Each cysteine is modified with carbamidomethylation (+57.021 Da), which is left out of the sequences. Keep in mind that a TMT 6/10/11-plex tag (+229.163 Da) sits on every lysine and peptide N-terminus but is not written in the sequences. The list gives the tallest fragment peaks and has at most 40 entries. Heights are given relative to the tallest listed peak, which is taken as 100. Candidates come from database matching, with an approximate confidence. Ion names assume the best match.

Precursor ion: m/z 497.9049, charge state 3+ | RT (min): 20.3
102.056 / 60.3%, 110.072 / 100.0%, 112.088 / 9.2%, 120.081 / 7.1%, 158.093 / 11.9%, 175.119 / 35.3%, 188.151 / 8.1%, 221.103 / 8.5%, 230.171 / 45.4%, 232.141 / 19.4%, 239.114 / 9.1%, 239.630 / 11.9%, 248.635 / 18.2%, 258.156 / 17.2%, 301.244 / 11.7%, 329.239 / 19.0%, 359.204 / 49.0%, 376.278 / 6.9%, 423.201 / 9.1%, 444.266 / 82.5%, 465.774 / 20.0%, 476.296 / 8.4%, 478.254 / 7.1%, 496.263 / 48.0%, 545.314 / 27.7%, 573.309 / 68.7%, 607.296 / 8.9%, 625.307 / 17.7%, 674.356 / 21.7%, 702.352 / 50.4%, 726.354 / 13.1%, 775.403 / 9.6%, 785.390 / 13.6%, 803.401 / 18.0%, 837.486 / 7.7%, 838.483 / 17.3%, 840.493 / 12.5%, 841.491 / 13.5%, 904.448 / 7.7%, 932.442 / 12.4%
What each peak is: y(1) at 175.119, y(3) at 423.201, b(1) at 329.239, b(2) at 444.266, b(3) at 573.309, b(4) at 702.352, b(5) at 803.401, b(6) at 932.442, y(1)-NH3 at 158.093, y(2)-CH4SO at 258.156, y(3)-CH4SO at 359.204, y(4)-CH4SO at 496.263, y(5)-CH4SO at 625.307, y(6)-CH4SO at 726.354, b(5)-H2O at 785.390, a(1) at 301.244, a(3) at 545.314, a(4) at 674.356, a(5) at 775.403, a(6) at 904.448, internal HT-H2O at 221.103, internal HT at 239.114, immonium E at 102.056, immonium H at 110.072, immonium R-NH3 at 112.088, whole tag at 230.171
Best match: VDEETEHTM(ox)R, 99%
Formula: C57[13C]4H99N16[15N]O24S
Theoretical neutral mass: 1490.6874 Da
Mass error: +3.7 ppm
Intensity explained: 82%
Cleavages seen: 8 of 9
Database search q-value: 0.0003
Organism: Mus musculus
Order not fixed by the main ion series: T8-M9

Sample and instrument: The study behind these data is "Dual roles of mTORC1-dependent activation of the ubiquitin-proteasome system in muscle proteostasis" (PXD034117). The specimen is from Mus musculus. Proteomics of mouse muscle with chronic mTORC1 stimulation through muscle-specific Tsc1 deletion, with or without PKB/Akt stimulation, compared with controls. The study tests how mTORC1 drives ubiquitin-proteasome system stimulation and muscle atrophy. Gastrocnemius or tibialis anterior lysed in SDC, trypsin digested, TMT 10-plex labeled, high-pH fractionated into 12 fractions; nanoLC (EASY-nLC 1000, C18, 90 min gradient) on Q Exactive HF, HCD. Conditions of this sample: material: skeletal muscle. Protease: trypsin. Mass spectrometer: Q Exactive HF.